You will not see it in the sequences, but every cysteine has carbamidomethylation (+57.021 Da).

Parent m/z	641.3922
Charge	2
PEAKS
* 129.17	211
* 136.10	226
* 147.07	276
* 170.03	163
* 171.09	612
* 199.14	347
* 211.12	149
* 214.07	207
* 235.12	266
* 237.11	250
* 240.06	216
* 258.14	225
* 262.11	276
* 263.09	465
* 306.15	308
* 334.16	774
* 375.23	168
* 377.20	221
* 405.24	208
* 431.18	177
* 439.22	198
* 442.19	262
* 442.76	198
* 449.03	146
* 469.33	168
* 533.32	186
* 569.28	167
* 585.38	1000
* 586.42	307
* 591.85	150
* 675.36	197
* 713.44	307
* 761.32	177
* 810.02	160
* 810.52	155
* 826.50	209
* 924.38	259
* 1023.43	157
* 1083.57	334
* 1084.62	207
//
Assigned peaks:
147.07  y1 +K
262.11  y2 +D
375.23  y3 +L
585.38  y5 +PL
713.44  y6 +K
826.50  y7 +L
1083.57  y9 +EQ
591.85  y10^2 +V
199.14  b2 +VV
569.28  b5 +EQL
129.17  y1-H2O
533.32  y9-H2O^2
439.22  b4-NH3
171.09  a2
586.42  y5 M+1
1084.62  y9 M+1
Interpretation: VVEQLKPLLDK, 0.99
PTMs: none
Elemental formula: C59H104N14O17
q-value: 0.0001
Protein match: 6-phosphogluconate dehydrogenase, decarboxylating (Tery_1834, Q114I4)
Species: Trichodesmium erythraeum
Order taken from the database: E3-Q4, P7-L8

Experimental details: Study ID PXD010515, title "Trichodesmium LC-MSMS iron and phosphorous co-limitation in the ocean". The material is from Trichodesmium erythraeum IMS101. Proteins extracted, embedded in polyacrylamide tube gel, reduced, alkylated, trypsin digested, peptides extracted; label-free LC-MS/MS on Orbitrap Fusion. Sample details: strain: IMS101. Proteins were digested with trypsin. Instrument | Orbitrap Fusion. Expect fragment mass errors of up to 0.5 m/z.